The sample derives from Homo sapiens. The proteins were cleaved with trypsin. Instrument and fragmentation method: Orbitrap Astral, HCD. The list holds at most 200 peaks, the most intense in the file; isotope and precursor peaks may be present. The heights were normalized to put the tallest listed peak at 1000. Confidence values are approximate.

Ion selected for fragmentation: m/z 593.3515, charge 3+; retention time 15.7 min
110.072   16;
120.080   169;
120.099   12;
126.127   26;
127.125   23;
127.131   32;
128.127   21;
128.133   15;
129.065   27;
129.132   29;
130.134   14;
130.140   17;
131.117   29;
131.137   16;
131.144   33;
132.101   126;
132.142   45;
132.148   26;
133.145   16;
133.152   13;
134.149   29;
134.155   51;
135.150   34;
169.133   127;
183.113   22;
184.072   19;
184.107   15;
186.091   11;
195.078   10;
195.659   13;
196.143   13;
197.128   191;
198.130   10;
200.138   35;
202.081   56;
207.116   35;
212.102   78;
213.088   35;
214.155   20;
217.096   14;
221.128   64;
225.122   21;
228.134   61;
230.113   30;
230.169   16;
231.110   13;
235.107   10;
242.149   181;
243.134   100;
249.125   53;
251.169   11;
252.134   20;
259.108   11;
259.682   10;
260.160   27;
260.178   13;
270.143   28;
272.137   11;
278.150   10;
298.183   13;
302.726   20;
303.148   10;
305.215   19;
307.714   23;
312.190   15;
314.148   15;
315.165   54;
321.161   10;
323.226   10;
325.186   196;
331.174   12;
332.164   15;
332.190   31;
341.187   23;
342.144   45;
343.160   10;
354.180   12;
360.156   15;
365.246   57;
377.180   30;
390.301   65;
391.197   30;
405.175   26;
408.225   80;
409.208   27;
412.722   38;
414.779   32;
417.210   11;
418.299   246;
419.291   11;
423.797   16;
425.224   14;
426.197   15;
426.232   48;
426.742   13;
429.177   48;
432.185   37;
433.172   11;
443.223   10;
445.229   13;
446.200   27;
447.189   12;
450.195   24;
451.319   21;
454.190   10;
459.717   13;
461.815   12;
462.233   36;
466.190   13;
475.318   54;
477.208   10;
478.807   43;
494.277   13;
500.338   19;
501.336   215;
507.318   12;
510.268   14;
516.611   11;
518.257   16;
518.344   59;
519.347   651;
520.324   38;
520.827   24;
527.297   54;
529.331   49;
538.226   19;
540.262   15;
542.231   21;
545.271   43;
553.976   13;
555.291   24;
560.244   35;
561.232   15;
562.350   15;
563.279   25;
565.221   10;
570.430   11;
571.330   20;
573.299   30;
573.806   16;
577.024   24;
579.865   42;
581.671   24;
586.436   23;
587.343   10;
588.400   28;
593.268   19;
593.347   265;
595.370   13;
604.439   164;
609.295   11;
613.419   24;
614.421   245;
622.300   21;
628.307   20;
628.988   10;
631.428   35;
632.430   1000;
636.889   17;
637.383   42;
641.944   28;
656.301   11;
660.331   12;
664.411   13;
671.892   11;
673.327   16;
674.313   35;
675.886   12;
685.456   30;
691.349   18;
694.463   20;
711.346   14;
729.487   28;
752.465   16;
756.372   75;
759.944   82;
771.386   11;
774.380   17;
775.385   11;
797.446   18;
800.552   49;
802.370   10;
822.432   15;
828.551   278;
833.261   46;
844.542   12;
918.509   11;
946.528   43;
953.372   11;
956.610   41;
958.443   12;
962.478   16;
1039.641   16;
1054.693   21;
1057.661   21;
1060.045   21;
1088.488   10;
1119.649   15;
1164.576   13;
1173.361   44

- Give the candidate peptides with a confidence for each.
  [TMTpro]-ITIPVQTFSNLQI
Match confidence: 0.99
Other contenders: none

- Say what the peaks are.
  F immonium 120.080, tag reporter 126.127, tag reporter 127.125, tag reporter 127.131, tag reporter 128.127, tag reporter 128.133, tag reporter 129.132, tag reporter 130.134, tag reporter 130.140, tag reporter 131.137, tag reporter 131.144, tag reporter 132.142, tag reporter 132.148, tag reporter 133.145, tag reporter 133.152, tag reporter 134.149, tag reporter 134.155, tag reporter 135.150, int(PV-CO) 169.133, int(SN-H2O) 184.072, int(PV) 197.128, int(PV) M+1 198.130, int(VQ-CO) 200.138, int(SN) 202.081, int(QT-H2O) 212.102, int(FS-H2O) 217.096, int(TF-CO) 221.128, int(VQ) 228.134, int(QT) 230.113, int(FS) 235.107, y2-H2O 242.149, y2-NH3 243.134, int(TF) 249.125, y2 260.160, whole tag 305.215, int(TIP) 312.190, int(SNL) 315.165, int(PVQ) 325.186, int(QTF) 377.180, a1 390.301, b1 418.299, int(PVQT) 426.232, int(SNLQ) 443.223, int(TFSN) 450.195, int(FSNL) 462.233, b2-H2O 501.336, b2 519.347, int(PVQTF) 573.299, precursor-H2O^3 587.343, precursor^3 593.347, a3 604.439, b3-H2O 614.421, b3 632.430, int(PVQTFS) 660.331, b4 729.487, a5 800.552, y7 822.432, b5 828.551, b6 956.610, b7-H2O 1039.641, b7 1057.661